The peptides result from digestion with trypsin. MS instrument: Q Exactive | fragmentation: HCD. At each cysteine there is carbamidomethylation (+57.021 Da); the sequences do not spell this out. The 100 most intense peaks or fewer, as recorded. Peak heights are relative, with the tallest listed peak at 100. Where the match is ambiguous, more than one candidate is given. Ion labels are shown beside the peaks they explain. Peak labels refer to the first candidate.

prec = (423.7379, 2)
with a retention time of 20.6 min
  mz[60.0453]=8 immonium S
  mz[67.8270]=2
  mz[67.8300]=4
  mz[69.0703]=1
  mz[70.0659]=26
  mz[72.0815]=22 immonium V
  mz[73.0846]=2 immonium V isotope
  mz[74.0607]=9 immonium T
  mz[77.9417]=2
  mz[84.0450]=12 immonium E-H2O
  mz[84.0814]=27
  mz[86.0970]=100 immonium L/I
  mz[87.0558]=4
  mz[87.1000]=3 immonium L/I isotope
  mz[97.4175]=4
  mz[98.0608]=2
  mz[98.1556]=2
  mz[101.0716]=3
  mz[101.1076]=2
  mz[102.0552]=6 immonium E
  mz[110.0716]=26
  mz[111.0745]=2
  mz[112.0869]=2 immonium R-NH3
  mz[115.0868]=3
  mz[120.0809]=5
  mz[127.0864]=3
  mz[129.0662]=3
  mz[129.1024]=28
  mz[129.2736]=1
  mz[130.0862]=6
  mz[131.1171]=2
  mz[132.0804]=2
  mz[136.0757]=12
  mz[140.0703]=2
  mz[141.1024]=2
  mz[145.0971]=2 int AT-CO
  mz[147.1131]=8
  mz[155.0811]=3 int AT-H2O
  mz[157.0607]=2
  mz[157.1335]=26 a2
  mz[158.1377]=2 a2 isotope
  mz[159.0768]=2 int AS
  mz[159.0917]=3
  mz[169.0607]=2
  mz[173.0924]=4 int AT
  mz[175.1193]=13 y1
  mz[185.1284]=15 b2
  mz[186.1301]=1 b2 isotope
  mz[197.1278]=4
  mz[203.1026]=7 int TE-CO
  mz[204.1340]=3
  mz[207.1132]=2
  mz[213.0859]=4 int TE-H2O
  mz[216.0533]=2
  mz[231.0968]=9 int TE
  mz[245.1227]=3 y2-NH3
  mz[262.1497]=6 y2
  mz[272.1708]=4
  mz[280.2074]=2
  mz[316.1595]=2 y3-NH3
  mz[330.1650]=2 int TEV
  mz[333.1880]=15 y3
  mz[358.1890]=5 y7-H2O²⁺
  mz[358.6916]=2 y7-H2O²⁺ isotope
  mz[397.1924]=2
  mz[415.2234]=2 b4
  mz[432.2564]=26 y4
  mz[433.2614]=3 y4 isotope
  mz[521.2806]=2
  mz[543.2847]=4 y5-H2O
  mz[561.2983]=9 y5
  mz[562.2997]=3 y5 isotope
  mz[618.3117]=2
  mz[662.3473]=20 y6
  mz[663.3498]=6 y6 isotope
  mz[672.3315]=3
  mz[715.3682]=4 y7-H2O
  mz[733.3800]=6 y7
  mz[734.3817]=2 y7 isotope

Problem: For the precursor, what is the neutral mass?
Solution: 845.461 Da. Working: subtract the proton mass 1.00728 from the m/z, then multiply by 2.

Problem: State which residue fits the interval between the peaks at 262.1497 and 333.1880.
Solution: The residue mass of alanine (A) is 71.0371, which matches the gap of 71.0383.

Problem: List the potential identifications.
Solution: LATEVASR
Confidence: 99%

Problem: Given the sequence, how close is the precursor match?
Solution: The m/z calculates to 423.7376, so the error is +0.7 ppm.

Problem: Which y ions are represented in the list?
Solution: y1, y2, y3, y4, y5, y6 and y7.

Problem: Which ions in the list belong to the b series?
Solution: b2 and b4.

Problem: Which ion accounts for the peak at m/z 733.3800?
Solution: m/z 733.3800 corresponds to y7, i.e. the last 7 residues (ATEVASR), charge 1+.